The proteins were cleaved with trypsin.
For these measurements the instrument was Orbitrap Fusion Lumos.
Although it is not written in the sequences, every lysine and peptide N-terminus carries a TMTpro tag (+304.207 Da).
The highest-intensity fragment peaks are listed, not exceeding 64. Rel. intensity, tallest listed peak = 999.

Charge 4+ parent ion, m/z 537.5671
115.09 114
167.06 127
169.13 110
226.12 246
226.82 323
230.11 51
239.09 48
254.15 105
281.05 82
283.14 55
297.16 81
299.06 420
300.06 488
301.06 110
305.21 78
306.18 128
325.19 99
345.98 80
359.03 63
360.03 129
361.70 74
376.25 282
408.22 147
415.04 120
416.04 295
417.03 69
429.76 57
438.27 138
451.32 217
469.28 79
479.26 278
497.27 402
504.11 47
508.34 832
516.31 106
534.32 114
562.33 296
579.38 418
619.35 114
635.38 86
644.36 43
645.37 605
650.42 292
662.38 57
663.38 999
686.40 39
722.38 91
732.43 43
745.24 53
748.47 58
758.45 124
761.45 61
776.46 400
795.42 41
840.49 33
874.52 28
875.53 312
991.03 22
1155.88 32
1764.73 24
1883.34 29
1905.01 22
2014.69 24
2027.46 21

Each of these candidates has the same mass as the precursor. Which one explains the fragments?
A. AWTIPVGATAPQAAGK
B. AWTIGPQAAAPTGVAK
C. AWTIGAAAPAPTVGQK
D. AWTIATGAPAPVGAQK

A, that is, AWTIPVGATAPQAAGK. Number of matched b and y ions: 11 for A, 6 for B, 7 for C and 8 for D.

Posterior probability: 99%
Peak annotations:
226.12,int PQ
230.11,int GAT
254.15,int PVG
297.16,int APQ
305.21,tag ion
325.19,int PVGA
376.25,b1
429.76,y6-NH3++
438.27,y6++
451.32,y1
497.27,int PVGATA
508.34,y2
562.33,b2
579.38,y3
635.38,a3
645.37,b3-H2O
650.42,y4
663.38,b3
686.40,y12++
748.47,a4
758.45,b4-H2O
761.45,y5-NH3
776.46,b4
875.53,y6